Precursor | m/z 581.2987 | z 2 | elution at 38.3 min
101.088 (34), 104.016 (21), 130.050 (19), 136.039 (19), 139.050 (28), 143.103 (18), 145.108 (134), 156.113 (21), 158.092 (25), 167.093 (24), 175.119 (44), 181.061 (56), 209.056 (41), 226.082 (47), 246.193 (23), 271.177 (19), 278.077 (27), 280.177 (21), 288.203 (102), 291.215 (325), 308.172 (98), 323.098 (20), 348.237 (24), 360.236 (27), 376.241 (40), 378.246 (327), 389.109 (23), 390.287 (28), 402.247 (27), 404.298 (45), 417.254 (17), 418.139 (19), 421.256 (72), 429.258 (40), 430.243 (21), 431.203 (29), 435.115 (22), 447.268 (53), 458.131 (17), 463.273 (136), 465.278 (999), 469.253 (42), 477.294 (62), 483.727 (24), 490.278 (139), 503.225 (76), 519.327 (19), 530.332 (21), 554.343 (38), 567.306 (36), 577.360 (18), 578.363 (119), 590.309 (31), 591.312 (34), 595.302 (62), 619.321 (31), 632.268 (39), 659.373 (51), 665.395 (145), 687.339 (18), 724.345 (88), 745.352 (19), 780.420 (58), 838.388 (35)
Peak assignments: 145.11 -> cleaved tag, 158.09 -> y1-NH3, 175.12 -> y1, 271.18 -> y2-NH3, 288.20 -> y2, 503.23 -> b3, 530.33 -> y4, 632.27 -> b4, 659.37 -> y5, 745.35 -> b5
Putative peptide: [iTRAQ4plex]-NEDELELR - 0.90
Calculated mass: 1160.5795 Da | Error: +2.9 ppm | Explained intensity: 12% | Precursor neutral mass: 1160.583 Da

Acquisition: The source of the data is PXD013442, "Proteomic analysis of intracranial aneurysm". Taxonomy: Homo sapiens. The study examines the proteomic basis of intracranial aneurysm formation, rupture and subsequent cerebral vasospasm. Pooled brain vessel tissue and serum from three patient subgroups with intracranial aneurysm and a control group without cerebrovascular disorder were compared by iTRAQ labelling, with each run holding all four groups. Sample details: material: brain vessel tissue; groups in itraq mix: control and three intracranial aneurysm subgroups (pooled). The peptides come from proteins digested with trypsin. Fragmentation was carried out by HCD, with LTQ Orbitrap as the instrument.